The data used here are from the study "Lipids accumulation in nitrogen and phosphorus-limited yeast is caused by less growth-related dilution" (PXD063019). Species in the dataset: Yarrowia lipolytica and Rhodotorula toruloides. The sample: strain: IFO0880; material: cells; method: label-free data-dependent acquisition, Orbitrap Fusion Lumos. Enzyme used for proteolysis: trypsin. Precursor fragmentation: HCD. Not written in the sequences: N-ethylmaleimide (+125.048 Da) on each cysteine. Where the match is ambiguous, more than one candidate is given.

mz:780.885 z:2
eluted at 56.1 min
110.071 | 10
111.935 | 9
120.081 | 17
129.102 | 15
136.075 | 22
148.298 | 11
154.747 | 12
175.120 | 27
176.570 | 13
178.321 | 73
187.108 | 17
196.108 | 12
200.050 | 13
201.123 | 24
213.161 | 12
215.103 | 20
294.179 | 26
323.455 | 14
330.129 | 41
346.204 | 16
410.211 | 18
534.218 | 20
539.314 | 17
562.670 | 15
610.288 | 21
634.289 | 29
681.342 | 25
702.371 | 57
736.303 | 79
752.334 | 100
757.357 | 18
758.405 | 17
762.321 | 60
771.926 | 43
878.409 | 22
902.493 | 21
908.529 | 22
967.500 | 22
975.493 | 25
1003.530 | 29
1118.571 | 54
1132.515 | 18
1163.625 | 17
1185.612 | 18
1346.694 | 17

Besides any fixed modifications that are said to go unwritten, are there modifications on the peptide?
No, there is none to report.

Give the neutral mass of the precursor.
Subtract 1.00728 from the m/z and multiply the result by 2: 1559.755 Da.

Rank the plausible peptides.
#1 DVDLDTTVYGAVHR (99%)

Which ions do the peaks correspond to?
175.120 (y1), 539.314 (y5), 702.371 (y6), 902.493 (y8), 1003.530 (y9), 1118.571 (y10), 1346.694 (y12), 215.103 (b2), 330.129 (b3), 1132.515 (b11-H2O), 187.108 (a2), 110.071 (imm H), 136.075 (imm Y)